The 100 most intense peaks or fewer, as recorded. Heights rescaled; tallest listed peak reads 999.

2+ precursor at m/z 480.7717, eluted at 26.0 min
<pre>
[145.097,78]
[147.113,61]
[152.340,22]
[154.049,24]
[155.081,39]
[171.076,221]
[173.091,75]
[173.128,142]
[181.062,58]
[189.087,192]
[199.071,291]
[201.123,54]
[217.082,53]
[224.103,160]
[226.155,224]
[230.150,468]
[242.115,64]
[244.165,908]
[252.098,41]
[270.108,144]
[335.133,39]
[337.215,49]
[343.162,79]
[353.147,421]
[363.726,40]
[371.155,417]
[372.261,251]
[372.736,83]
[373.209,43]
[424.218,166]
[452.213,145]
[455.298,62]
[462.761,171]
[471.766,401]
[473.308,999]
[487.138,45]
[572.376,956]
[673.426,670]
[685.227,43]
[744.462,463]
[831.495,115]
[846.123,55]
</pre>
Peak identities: 147.11 y1 +K, 244.17 y2 +P, 372.26 y3 +K, 473.31 y4 +T, 572.38 y5 +V, 673.43 y6 +T, 337.22 y6++, 744.46 y7 +A, 372.74 y7++, 831.50 y8 +S, 217.08 b2 +ES, 226.16 y2-H2O, 455.30 y4-H2O, 363.73 y7-H2O++, 199.07 b2-H2O, 270.11 b3-H2O, 371.16 b4-H2O, 189.09 a2, 471.77 p-H2O++, 145.10 internal-AT-CO, 155.08 internal-AT-H2O, 173.09 internal-AT, 173.13 internal-TV-CO, 201.12 internal-TV, 230.15 internal-TK, 373.21 internal-ATVT
Candidate: ESATVTKPK
Assignment confidence: 99%
Next best: none close
Molecular formula: C41H73N11O15; Theoretical neutral mass: 959.5288 Da; Neutral mass: 959.529 Da; Order not shown by the fragments: none

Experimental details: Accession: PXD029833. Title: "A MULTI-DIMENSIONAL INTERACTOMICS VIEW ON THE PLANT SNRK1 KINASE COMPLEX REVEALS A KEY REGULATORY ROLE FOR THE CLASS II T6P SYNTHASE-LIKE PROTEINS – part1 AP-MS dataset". Sample organism: Arabidopsis thaliana. Digestion was done with trypsin.